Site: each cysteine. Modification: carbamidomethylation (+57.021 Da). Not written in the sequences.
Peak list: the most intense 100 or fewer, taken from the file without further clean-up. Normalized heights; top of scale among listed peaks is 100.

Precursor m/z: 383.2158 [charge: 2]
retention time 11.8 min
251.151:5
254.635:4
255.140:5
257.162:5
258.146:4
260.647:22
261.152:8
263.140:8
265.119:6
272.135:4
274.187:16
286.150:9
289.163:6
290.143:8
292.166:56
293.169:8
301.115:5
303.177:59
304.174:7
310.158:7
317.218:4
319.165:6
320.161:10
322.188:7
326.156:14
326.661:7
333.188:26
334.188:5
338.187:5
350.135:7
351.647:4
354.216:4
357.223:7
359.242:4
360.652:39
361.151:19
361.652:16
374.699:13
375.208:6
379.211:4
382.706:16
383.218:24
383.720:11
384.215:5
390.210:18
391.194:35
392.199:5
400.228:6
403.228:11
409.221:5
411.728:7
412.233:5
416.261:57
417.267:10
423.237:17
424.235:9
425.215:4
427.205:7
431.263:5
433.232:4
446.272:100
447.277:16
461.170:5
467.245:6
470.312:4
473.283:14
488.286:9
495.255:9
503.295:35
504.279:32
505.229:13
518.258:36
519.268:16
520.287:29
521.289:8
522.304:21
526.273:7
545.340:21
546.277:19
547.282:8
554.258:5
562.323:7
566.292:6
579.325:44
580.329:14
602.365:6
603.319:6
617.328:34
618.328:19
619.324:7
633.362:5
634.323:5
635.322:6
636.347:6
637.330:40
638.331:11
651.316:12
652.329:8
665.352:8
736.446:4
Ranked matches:
- YVGSALR (prob. 0.90)
Error: -1.4 ppm
Explained intensity: 20%
Backbone bonds with an ion: 4 of 6
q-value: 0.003
Observed mass: 764.417 Da
Residues the ladder does not order: A5-R7
Fragment ions: 359.242: y3, 446.272: y4, 503.295: y5, 602.365: y6, 263.140: b2, 320.161: b3, 292.166: a3, 383.218: precursor^2, 293.169: a3 isotope, 383.720: precursor^2 isotope, 447.277: y4 isotope

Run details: Proteins were digested with trypsin. Run on Orbitrap Exploris 480, fragmented with HCD.